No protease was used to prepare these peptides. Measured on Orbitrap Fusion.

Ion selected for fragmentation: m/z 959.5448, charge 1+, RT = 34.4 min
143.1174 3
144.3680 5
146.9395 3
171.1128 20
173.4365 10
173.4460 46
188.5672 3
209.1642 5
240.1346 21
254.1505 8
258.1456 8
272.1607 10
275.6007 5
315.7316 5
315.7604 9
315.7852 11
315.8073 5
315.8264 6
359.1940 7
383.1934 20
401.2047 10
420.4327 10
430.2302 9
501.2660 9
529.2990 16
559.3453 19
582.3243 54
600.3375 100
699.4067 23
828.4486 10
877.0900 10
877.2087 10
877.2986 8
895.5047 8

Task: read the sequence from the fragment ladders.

Precursor: m/z 959.5448; charge: 1+; neutral mass: 958.538 Da.

Stepping through the b ions from the N-terminus, beginning from a proton (1.007):
b2 171.1128: +170.1055 = a gap that fits A + V, or G + L/I (order open)
b3 272.1607: +101.0479 = T
b4 401.2047: +129.0440 = E
b5 529.2990: +128.0943 = K
b6 600.3375: +71.0385 = A
b7 699.4067: +99.0692 = V
b8 828.4486: +129.0419 = E
From the last b ion to the whole peptide (MH+, less water): 113.09 = L/I

Reading, N- to C-terminus: [gap 170.1055]TEKAVEL (unresolved stretches are given as masses). I and L are not distinguished.

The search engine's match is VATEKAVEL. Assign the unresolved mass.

Gap 170.1055 -> VA (170.106)
Its calculated mass is 958.534 Da, and the precursor gives 958.538.

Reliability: 0.99
Marked peaks:
600.3375: b6
582.3243: b6-H2O
699.4067: b7
240.1346: internal EK-H2O
383.1934: b4-H2O
171.1128: b2
559.3453: y5
529.2990: b5
401.2047: b4
272.1607: b3
828.4486: b8
430.2302: internal ATEK
258.1456: internal EK
359.1940: internal TEK
143.1174: a2